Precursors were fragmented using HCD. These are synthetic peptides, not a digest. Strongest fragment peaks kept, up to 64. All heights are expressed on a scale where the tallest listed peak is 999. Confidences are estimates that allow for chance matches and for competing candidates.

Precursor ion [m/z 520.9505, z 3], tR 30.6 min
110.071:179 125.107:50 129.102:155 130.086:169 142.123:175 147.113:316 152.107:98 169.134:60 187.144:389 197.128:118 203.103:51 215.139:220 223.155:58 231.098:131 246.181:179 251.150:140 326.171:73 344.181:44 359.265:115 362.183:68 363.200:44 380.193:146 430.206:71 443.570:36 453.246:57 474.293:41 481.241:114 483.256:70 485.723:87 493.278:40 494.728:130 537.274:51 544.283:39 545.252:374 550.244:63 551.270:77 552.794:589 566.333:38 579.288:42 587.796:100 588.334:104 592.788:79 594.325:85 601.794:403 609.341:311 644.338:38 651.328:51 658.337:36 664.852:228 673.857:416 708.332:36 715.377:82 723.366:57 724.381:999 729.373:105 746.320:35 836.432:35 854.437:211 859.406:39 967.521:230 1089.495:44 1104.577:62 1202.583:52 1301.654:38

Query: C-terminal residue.
Lysine, i.e. K.

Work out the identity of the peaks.
147.113: y1 | 246.181: y2 | 359.265: y3 | 474.293: y4 | 588.334: y5 | 363.200: y6(2+) | 854.437: y7 | 967.521: y8 | 1104.577: y9 | 552.794: y9(2+) | 609.341: y10(2+) | 673.857: y11(2+) | 724.381: y12(2+) | 483.256: y12(3+) | 215.139: b2 | 344.181: b3 | 594.325: b5 | 544.283: b9(2+) | 1202.583: b10 | 601.794: b10(2+) | 658.337: b11(2+) | 129.102: y1-H2O | 130.086: y1-NH3 | 836.432: y7-H2O | 664.852: y11-H2O(2+) | 715.377: y12-H2O(2+) | 197.128: b2-H2O | 326.171: b3-H2O | 592.788: b10-H2O(2+) | 187.144: a2 | 566.333: a5 | 203.103: internal TE-CO | 223.155: internal LH-CO | 231.098: internal TE | 251.150: internal LH | 362.183: internal ELH-H2O | 380.193: internal ELH | 481.241: internal TELH | 493.278: internal ELHL | 110.071: Imm-H

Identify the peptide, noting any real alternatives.
LTELHLEHNDLVK
How sure: confident
Lower-ranked matches: none in contention